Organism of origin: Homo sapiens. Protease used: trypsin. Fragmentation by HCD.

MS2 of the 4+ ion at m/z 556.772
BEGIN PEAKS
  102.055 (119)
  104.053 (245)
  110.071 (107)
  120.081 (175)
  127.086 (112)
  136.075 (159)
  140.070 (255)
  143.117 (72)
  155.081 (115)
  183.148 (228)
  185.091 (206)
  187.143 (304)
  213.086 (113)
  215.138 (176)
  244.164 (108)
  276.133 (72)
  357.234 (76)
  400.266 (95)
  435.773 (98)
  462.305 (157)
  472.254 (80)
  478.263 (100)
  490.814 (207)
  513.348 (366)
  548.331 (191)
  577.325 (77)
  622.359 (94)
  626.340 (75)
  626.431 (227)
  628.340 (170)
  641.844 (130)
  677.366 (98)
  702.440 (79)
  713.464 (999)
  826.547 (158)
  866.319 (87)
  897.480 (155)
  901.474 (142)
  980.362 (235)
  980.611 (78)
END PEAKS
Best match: ETADSHENNMDGPISLIRPK (prob. 0.90)
PTMs: none | Chemical formula: C92H150N28O34S | Matched intensity: 56% | Protein: Zinc finger protein Helios (IKZF2, Q9UKS7) | Residues: 371-390 | Taxon: Homo sapiens | Order taken from the database: E1-M10, P19-K20
Annotated peaks:
BEGIN PEAKS
  102.055 (119) "a1"
  104.053 (245) "immonium M"
  110.071 (107) "immonium H"
  120.081 (175) "unknown"
  127.086 (112) "internal GP-CO"
  136.075 (159) "unknown"
  140.070 (255) "unknown"
  143.117 (72) "unknown"
  155.081 (115) "internal GP"
  183.148 (228) "unknown"
  185.091 (206) "unknown"
  187.143 (304) "unknown"
  213.086 (113) "b2-H2O"
  215.138 (176) "unknown"
  244.164 (108) "y2"
  276.133 (72) "unknown"
  357.234 (76) "y6 2+"
  400.266 (95) "y3"
  435.773 (98) "unknown"
  462.305 (157) "y8 2+"
  472.254 (80) "unknown"
  478.263 (100) "unknown"
  490.814 (207) "y9 2+"
  513.348 (366) "y4"
  548.331 (191) "y10 2+"
  577.325 (77) "unknown"
  622.359 (94) "unknown"
  626.340 (75) "unknown"
  626.431 (227) "y5"
  628.340 (170) "unknown"
  641.844 (130) "unknown"
  677.366 (98) "unknown"
  702.440 (79) "unknown"
  713.464 (999) "y6"
  826.547 (158) "y7"
  866.319 (87) "b8-H2O"
  897.480 (155) "unknown"
  901.474 (142) "unknown"
  980.362 (235) "b9-H2O"
  980.611 (78) "y9"
END PEAKS